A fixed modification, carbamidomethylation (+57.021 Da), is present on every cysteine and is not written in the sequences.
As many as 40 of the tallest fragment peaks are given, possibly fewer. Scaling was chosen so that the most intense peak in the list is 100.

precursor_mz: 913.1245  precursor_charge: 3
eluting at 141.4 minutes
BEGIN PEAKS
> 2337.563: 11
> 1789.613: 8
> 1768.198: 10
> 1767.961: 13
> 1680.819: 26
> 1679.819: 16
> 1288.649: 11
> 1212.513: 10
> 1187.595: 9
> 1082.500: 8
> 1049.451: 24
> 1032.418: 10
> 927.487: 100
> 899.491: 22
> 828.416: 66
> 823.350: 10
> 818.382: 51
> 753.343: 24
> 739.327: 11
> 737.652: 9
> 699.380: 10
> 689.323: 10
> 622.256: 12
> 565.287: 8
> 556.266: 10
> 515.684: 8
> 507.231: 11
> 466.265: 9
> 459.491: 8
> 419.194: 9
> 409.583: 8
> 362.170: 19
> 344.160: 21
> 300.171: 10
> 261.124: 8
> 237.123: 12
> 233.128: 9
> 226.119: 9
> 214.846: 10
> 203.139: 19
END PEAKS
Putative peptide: VRNESLEVPYTYLDPTEVENSVAI (90%)
PTMs: none
Share of listed intensity explained: 51%
From protein: Arachidonate 12-lipoxygenase, 12R-type-like (LOC115592157, A0A671WZH0)
Organism: Sparus aurata
Residues the ladder does not order: V1-L6, P9-Y10, Y12-D14, P15-V22, A23-I24
Peak identities: y2 = 203.139, int PYT-H2O = 344.160, int PYT = 362.170, b6 = 699.380, int PYTYLD = 753.343, b7 = 828.416, a8 = 899.491, b8 = 927.487, b10 = 1187.595, b11 = 1288.649, b14 = 1679.819, b14 iso1 = 1680.819

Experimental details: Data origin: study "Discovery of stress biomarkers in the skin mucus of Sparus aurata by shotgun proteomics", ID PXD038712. The sample originates from Sparus aurata. The sample: material: skin mucus; treatment: hypoxia. Enzyme used for proteolysis: trypsin. Recorded on Q Exactive.